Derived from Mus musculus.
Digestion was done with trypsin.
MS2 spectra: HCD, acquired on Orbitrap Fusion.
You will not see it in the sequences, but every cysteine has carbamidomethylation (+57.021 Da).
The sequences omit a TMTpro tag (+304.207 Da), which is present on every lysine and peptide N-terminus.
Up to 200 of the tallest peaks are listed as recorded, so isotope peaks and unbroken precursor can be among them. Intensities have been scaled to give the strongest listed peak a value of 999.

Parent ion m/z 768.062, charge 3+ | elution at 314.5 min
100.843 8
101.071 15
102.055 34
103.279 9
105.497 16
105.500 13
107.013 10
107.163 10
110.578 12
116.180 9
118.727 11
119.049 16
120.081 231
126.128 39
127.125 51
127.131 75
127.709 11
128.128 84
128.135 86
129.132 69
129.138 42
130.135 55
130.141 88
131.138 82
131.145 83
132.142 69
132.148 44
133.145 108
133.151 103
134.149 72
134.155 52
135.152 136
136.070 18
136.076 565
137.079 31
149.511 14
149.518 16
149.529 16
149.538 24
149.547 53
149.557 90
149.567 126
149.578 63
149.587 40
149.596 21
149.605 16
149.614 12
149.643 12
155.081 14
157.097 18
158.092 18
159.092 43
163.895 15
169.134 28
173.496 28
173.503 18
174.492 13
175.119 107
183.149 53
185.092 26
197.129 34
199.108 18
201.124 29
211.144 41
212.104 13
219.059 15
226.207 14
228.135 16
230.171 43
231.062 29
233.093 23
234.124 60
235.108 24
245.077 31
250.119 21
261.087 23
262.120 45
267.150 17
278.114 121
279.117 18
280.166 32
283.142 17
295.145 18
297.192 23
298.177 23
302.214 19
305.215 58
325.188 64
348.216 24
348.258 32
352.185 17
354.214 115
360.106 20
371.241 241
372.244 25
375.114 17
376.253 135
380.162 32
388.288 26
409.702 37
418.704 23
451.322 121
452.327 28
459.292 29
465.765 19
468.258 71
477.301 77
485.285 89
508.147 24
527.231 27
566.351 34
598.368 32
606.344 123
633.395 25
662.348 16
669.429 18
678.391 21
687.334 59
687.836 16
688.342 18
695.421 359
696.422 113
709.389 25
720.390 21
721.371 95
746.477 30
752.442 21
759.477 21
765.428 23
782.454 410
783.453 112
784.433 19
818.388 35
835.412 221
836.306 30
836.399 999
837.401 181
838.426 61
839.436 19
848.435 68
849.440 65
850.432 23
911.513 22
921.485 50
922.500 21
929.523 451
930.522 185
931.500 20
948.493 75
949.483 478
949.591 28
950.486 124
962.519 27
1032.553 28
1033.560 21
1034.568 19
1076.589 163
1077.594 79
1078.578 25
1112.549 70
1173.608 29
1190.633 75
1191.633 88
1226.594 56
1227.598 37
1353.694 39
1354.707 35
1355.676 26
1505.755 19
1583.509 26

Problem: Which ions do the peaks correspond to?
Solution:
- y1 +R, 175.12
- y3 +PV, 371.24
- y4 +N, 485.29
- y5 +L, 598.37
- y6 +P, 695.42
- y6(2+), 348.22
- y7 +S, 782.45
- y8 +F, 929.52
- y9 +F, 1076.59
- y10 +N, 1190.63
- y11 +Y, 1353.69
- b1 +A, 376.25
- b2 +T, 477.30
- b3 +E, 606.34
- b4 +N[Deamidated], 721.37
- b5 +D, 836.40
- b6 +I, 949.48
- b7 +Y, 1112.55
- b8 +N, 1226.59
- y1-17, 158.09
- y3-17, 354.21
- y4-17, 468.26
- y6-17, 678.39
- y7-17, 765.43
- y8-18, 911.51
- y10-17, 1173.61
- b2-18, 459.29
- b5-18, 818.39
- a1, 348.26
- a6, 921.49
- int(SP-28), 157.10
- int(PV-28), 169.13
- int(PL-28), 183.15
- int(SP), 185.09
- int(PV), 197.13
- int(PL), 211.14
- int(NP), 212.10
- int(LN), 228.14
- int(N[Deamidated]D), 231.06
- int(NF-28), 234.12
- int(FS), 235.11
- int(EN[Deamidated]), 245.08
- int(YN-28), 250.12
- int(NF), 262.12
- int(FF-28), 267.15
- int(YN), 278.11
- int(SPL-18), 280.17
- int(FF), 295.15
- int(SPL), 298.18
- int(PLN), 325.19
- int(EN[Deamidated]D), 360.11
- E immonium, 102.06
- F immonium, 120.08
- Y immonium, 136.08
- intact tag, 305.22
- reporter ion, 126.13
- reporter ion, 127.13
- reporter ion, 127.13
- reporter ion, 128.13
- reporter ion, 128.14
- reporter ion, 129.13
- reporter ion, 129.14
- reporter ion, 130.14
- reporter ion, 130.14
- reporter ion, 131.14
- reporter ion, 131.15
- reporter ion, 132.14
- reporter ion, 132.15
- reporter ion, 133.15
- reporter ion, 133.15
- reporter ion, 134.15
- reporter ion, 134.16
- reporter ion, 135.15
- Y immonium iso1, 137.08
- int(YN) iso1, 279.12
- y3 iso1, 372.24
- y6 iso1, 696.42
- y7 iso1, 783.45
- b5 iso1, 837.40
- y8 iso1, 930.52
- b6 iso1, 950.49
- y9 iso1, 1077.59
- y10 iso1, 1191.63
- b8 iso1, 1227.60
- y11 iso1, 1354.71

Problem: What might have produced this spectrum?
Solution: ATEN[Deamidated]DIYNFFSPLNPVR - 98%

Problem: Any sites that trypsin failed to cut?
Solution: None were missed.

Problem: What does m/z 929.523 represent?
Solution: It is y8 at m/z 929.523: the last 8 residues (FSPLNPVR), charge 1+.

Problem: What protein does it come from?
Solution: Heterogeneous nuclear ribonucleoprotein H (Hnrnph1, O35737), residues 300 to 316; it is shared, with other genes numbering 1.

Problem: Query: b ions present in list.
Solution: b1, b2, b3, b4, b5, b6, b7 and b8.